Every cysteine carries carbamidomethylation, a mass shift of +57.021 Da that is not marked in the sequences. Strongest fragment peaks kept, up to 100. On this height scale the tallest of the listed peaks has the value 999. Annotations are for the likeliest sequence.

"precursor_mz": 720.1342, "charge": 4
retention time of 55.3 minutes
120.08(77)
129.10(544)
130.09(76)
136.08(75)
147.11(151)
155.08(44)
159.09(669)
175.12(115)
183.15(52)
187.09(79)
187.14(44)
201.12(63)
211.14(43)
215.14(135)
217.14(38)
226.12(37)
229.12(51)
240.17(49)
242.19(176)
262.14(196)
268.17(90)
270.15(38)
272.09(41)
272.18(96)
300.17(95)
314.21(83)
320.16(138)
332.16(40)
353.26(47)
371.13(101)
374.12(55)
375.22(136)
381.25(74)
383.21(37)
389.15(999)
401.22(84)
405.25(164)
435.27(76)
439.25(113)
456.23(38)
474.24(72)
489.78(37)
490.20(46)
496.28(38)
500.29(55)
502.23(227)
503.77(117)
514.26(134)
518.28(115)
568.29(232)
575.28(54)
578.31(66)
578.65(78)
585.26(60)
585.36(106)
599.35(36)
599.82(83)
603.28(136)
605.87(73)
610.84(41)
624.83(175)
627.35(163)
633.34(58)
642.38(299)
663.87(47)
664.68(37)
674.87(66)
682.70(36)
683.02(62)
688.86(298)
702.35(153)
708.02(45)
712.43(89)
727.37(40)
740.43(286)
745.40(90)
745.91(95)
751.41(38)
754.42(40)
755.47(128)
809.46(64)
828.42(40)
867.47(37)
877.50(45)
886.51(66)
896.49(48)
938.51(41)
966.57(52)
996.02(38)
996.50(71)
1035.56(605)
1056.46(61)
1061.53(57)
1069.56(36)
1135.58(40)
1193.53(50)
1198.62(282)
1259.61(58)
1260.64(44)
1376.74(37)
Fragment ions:
129.10 y1-18
130.09 y1-17
147.11 y1
262.14 y2
268.17 int(IGP)
374.12 int(DEE)
375.22 y3
381.25 int(IGPI)
439.25 b7(2+)
503.77 b8(2+)
514.26 b4
568.29 b9(2+)
578.31 b14(3+)
578.65 b14(3+)+i
585.36 y5
599.35 a5
624.83 b10(2+)
627.35 b5
642.38 y6
688.86 b11(2+)
708.02 b17(3+)
712.43 a6
740.43 b6
745.40 b12(2+)
745.91 b12(2+)+i
755.47 y7
877.50 b7
886.51 y8
996.02 b16(2+)
1061.53 b17(2+)
1135.58 b9
1259.61 y11
Rank 1: RDIEIIHEELQLKDEEMIGPIIDK at M+1 [90%]
Molecular formula: C126H210N32O42S
Monoisotopic mass: 2875.5001 Da
Intensity explained: 38%
Bond coverage: 18 of 23
From protein: Obg-like ATPase 1 (OLA1, Q9NTK5)
Measured neutral mass: 2876.508 Da (M+1 peak)

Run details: The sample material stems from Homo sapiens. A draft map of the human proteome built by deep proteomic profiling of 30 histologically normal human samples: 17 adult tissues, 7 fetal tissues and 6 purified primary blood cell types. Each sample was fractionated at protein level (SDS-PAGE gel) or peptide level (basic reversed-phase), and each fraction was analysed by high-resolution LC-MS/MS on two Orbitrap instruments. The sample: clinical group: histologically normal; time: adult; material: monocytes; extract: basic reversed-phase peptide fractionation; method: basic reversed-phase fractionation, LTQ Orbitrap Elite; fraction: 05. The peptide ions were fragmented by HCD.